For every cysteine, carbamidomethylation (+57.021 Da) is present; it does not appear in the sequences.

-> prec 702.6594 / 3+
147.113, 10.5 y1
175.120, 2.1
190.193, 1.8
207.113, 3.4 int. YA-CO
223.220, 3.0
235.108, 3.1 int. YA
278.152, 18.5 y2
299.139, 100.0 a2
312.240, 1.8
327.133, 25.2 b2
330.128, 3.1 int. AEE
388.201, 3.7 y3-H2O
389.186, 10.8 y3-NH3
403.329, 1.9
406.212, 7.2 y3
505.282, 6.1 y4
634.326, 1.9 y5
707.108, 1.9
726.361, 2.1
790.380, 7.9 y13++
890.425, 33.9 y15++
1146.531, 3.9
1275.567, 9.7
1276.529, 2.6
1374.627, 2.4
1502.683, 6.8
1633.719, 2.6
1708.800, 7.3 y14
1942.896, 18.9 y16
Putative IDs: {"YYAEEVERNNGFEVQMK": "almost certain"}
PTMs: none | Monoisotopic mass: 2104.9524 Da | Mass error: +1.9 ppm | Bonds covered: 9 of 16 | From protein: L-glutamate gamma-semialdehyde dehydrogenase (rocA, A0A060HLX1)

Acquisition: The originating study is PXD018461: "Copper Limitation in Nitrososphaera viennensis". The origin of the sample is Nitrososphaera viennensis EN76. Experimental condition: strain: EN76; material: cells; treatment: copper limitation (TETA chelator); time: 13 days; extract: TRIzol protein extract. Protein cleavage by trypsin. What were the spectra measured on? Q Exactive Plus. Multiply charged fragments may be listed at their singly charged m/z, since the data were charge-deconvoluted.